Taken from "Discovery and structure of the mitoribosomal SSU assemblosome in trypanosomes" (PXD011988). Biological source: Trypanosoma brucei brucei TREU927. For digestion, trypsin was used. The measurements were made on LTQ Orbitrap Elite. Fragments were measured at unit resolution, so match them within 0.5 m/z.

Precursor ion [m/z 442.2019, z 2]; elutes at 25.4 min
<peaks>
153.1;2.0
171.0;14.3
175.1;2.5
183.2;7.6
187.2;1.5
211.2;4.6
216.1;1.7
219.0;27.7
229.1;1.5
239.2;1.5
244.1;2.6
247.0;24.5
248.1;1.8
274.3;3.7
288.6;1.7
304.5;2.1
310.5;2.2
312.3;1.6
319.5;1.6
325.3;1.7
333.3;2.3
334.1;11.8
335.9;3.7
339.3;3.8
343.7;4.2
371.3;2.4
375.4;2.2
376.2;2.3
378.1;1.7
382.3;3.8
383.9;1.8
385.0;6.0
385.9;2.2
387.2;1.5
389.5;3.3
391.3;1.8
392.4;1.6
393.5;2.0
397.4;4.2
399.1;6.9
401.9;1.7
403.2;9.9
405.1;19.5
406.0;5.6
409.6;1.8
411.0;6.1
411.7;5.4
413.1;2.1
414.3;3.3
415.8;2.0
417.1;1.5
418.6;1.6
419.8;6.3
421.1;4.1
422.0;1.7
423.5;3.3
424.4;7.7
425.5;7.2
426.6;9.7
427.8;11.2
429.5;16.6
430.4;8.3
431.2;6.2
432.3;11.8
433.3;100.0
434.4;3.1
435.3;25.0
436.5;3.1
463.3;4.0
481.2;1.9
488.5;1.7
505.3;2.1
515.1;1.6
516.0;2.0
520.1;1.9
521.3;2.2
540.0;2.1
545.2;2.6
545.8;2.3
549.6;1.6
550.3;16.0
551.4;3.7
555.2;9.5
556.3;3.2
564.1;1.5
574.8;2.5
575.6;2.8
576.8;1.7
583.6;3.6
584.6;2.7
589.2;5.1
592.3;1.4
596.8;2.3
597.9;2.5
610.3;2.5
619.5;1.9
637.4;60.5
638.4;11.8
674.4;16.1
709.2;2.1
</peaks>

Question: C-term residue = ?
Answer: Arginine, i.e. R.

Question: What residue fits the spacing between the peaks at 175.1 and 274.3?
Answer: Between the peaks lies a gap of 99.2, matching valine (V), for which the residue mass is 99.1.

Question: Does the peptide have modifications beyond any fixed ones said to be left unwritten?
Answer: Negative.

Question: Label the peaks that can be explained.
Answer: 175.1 y1 | 219.0 a2 | 247.0 b2 | 274.3 y2 | 334.1 b3 | 403.2 y3 | 433.3 p-H2O²⁺ | 550.3 y4 | 551.4 y4 13C | 610.3 b5 | 637.4 y5 | 638.4 y5 13C | 709.2 b6

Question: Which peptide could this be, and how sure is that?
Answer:
* DMSFEVR (prob. 99%)

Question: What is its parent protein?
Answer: RNA helicase (Tb04.2H8.840, Q583X9), residues 1088 to 1094.